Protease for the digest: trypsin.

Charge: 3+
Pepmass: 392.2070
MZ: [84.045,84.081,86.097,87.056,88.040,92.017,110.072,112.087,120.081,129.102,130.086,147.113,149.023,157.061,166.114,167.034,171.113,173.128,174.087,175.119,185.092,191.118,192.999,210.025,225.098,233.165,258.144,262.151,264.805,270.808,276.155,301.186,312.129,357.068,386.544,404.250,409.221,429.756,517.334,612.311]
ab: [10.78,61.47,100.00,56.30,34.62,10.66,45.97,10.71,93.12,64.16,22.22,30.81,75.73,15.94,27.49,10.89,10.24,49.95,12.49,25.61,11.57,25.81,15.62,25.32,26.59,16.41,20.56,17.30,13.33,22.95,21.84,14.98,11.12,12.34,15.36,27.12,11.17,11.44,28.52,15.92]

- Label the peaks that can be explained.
  147.113 y1 +K
276.155 y2 +E
404.250 y3 +K
517.334 y4 +I
429.756 y7²⁺ +NNL
129.102 y1-H2O
130.086 y1-NH3
258.144 y2-H2O
87.056 a1
174.087 a2
84.045 Imm-E-H2O
84.081 Imm-K-NH3
86.097 Imm-L/I
88.040 Imm-D

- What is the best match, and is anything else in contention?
  NSDNNLIKEK - 0.99

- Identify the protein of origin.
  GDP-mannose 3,5-epimerase (At5g28840, Q93VR3), residues 307 to 316.

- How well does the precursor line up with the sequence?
  The expected m/z is 392.2069, making the error +0.2 ppm.

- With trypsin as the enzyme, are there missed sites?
  Missed sites: 1, after K8.

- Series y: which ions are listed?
  y1, y2, y3, y4 and y7.